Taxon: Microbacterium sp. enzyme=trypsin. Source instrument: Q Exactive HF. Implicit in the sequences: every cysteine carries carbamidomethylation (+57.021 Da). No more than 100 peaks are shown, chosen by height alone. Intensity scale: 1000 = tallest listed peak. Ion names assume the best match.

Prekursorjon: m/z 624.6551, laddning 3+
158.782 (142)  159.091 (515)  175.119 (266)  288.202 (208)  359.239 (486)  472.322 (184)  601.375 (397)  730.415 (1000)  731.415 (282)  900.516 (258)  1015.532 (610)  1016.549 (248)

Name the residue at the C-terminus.
Arginine, R.

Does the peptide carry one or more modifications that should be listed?
The answer is no.

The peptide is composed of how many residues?
Residues: 17.

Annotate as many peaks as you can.
imm(W) 159.091; y_1+ 175.119; y_2+ 288.202; y_3+ 359.239; y_4+ 472.322; y_5+ 601.375; y_6+ 730.415; y_6+ iso1 731.415; y_8+ 900.516; y_9+ 1015.532

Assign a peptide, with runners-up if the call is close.
WSNAGELVDGIEELAIR (prob. 0.99)

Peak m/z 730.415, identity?
The m/z 730.415 peak is y_6+, meaning the last 6 residues (EELAIR), charge 1+.

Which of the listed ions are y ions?
y1, y2, y3, y4, y5, y6, y8 and y9.